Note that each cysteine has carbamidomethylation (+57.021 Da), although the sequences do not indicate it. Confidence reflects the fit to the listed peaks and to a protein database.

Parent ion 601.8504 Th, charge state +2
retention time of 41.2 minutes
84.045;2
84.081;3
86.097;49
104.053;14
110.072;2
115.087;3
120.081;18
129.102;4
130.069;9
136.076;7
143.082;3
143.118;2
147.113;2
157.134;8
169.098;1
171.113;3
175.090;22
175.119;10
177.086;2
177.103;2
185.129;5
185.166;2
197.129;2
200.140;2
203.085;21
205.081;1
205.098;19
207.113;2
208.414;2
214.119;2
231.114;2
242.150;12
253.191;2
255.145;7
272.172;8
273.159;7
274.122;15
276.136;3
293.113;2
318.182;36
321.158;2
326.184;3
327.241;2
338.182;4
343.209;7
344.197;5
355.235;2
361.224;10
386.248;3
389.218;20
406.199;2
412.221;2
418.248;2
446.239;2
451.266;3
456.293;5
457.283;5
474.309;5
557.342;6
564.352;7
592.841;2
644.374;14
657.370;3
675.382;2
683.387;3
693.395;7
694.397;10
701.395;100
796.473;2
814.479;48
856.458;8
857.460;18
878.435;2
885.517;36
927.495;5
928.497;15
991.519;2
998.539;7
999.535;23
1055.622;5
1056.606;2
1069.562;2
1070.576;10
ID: FGLAIGSTIAPR (very strong, 99%)
Chemical formula: C55H91N15O15
Monoisotopic mass: 1201.6819 Da
Precursor error: +3.6 ppm
Matched intensity: 60%
Backbone bonds with an ion: 11 of 11
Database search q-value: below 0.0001
Precursor neutral mass: 1201.686 Da
Order not fixed by the main ion series: none
Peaks accounted for: imm L/I (86.097), imm F (120.081), int(GL-CO) (143.118), int(LA-CO) (157.134), int(AP) (169.098), int(GL) (171.113), y1+ (175.119), a2+ (177.103), int(LA) (185.129), b2+ (205.098), int(GLA) (242.150), y2-NH3+ (255.145), y2+ (272.172), b3+ (318.182), y3-NH3+ (326.184), y3+ (343.209), int(GLAI) (355.235), a4+ (361.224), b4+ (389.218), y4+ (456.293), y5+ (557.342), precursor-H2O++ (592.841), y6+ (644.374), y7-H2O+ (683.387), y7+ (701.395), y8-H2O+ (796.473), y8+ (814.479), y9+ (885.517), y11+ (1055.622)
Apparently also in the isolation window: MAAAYELLYR/2 at m/z 600.81, with b2+ (203.085), b3+ (274.122), y2+ (338.182), y3+ (451.266), y4+ (564.352), y5+ (693.395), y6+ (856.458), y7+ (927.495), y9+ (1069.562)

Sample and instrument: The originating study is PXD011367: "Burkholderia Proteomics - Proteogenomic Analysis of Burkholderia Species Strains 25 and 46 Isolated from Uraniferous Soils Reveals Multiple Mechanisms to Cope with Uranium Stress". The sample analysed here came from Burkholderia sp. H5.7(2011). Sample conditions: strain: SRS-46; genome: SAMN08567954; material: cells; treatment: untreated (no uranium); dose: 0 µM uranium; time: 1 day; medium: 4 M medium with 0.04% yeast extract. Protease used: trypsin. The peptides were measured on Q Exactive.